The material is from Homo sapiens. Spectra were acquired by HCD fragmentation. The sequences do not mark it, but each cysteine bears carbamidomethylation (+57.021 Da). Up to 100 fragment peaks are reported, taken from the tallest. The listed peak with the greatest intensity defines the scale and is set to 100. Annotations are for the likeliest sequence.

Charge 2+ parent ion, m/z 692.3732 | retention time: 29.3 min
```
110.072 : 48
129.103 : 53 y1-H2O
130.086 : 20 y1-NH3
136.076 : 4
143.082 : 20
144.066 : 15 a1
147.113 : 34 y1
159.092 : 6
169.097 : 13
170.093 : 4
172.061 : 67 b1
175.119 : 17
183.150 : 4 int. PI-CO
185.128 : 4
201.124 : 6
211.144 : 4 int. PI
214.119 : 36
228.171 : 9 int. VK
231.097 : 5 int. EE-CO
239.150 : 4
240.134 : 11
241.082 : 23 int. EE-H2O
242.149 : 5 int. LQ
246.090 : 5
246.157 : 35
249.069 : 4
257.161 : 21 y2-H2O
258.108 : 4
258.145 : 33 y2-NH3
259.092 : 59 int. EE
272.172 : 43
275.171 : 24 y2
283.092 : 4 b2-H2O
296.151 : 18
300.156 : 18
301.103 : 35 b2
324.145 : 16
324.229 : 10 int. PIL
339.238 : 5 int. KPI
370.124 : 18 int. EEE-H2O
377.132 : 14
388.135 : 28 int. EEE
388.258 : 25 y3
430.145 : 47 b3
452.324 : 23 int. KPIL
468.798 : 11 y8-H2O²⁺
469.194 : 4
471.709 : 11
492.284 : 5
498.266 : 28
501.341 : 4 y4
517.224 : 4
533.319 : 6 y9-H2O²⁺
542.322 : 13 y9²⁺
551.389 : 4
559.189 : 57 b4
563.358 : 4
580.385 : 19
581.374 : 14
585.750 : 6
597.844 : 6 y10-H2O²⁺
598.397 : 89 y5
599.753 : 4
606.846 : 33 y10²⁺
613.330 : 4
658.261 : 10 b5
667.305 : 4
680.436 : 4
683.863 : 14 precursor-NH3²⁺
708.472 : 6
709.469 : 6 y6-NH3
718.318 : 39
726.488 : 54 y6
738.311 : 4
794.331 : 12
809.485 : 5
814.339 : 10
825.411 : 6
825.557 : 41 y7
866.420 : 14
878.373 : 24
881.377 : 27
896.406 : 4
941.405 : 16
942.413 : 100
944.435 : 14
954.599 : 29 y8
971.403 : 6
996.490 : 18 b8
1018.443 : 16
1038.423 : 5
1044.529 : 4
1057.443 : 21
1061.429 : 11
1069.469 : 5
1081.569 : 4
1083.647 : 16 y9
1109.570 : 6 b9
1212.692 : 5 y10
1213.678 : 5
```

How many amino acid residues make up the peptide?
11 residues.

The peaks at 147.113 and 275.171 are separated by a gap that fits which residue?
The residue matching the gap of 128.058 is glutamine (Q), residue mass 128.059.

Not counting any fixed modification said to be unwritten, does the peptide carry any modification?
Yes. To report: acetylation on the N-terminus.

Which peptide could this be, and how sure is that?
1. [Acetyl]-EEEEVKPILQK (very strong, 99%)

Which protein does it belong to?
Tetratricopeptide repeat protein 5 (TTC5, Q8N0Z6), residues 5 to 15.